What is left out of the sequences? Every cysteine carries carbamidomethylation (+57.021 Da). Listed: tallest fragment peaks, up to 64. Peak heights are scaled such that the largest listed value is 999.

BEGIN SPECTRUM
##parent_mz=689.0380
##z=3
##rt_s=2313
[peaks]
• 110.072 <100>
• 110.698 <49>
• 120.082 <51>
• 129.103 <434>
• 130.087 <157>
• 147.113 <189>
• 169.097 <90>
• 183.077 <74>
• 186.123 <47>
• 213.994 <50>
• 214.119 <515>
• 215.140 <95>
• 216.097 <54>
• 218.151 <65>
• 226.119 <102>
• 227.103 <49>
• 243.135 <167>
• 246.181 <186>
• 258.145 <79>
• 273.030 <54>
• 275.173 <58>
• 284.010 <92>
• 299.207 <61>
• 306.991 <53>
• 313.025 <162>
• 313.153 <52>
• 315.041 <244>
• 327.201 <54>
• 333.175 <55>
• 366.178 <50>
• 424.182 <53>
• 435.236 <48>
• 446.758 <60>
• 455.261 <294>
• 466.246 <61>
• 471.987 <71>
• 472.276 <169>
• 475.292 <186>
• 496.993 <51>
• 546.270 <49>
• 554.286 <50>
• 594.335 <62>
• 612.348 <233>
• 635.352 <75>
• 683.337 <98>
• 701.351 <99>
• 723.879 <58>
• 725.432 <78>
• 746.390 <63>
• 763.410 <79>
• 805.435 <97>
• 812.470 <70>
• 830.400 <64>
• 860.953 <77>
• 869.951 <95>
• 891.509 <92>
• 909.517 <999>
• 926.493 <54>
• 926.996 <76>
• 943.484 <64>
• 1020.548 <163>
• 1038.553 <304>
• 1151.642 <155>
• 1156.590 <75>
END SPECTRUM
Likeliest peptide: GGVLEESNKIEPSLHSLQK
Confidence: 99%
Other contenders: none
PTMs: none
Chemical formula: C89H149N25O31
Monoisotopic mass: 2064.0851 Da
Share of listed intensity explained: 67%
From protein: Protein-lysine methyltransferase METTL21C (METTL21C, Q5VZV1)
Location: 39-57
Order not shown by the fragments: G1-V3, E6-K9, S16-L17
Annotated peaks: {"147.113": "y(1)", "275.173": "y(2)", "475.292": "y(4)", "612.348": "y(5)", "725.432": "y(6)", "812.470": "y(7)", "909.517": "y(8)", "455.261": "y(8)++", "1038.553": "y(9)", "1151.642": "y(10)", "805.435": "y(14)++", "869.951": "y(15)++", "926.493": "y(16)++", "214.119": "b(3)", "327.201": "b(4)", "1156.590": "b(11)", "129.103": "y(1)-H2O", "130.087": "y(1)-NH3", "258.145": "y(2)-NH3", "594.335": "y(5)-H2O", "891.509": "y(8)-H2O", "1020.548": "y(9)-H2O", "860.953": "y(15)-H2O++", "186.123": "a(3)", "299.207": "a(4)", "215.140": "int LE-CO", "227.103": "int EP", "243.135": "int LE", "435.236": "int PSLH", "635.352": "int PSLHSL", "110.072": "imm H", "926.996": "y(16)++ isotope"}

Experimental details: Species: Homo sapiens. The fragmentation method was HCD.